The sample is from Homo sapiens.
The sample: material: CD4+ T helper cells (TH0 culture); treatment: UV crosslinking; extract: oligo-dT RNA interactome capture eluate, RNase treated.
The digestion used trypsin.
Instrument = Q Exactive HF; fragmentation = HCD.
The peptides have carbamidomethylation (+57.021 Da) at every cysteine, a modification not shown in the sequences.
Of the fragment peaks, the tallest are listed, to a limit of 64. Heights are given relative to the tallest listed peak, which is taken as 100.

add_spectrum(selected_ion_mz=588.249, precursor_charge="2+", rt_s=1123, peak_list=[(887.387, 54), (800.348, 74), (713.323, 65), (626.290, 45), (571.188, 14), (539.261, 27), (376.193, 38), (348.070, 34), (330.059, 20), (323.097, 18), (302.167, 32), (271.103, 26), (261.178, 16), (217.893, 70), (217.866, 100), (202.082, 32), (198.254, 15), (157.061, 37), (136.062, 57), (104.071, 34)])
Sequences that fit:
  GGSSSSSSYGSGR (prob. 0.99)
Chemical formula: C44H70N16O22 | Bond coverage: 7 of 12 | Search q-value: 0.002 | Residues the ladder does not order: G1-S3, G10-R13
Interpreted peaks: y8 800.348, y7 713.323, y9 887.387, y6 626.290, y4 376.193, b3 202.082, y5 539.261, b4-H2O 271.103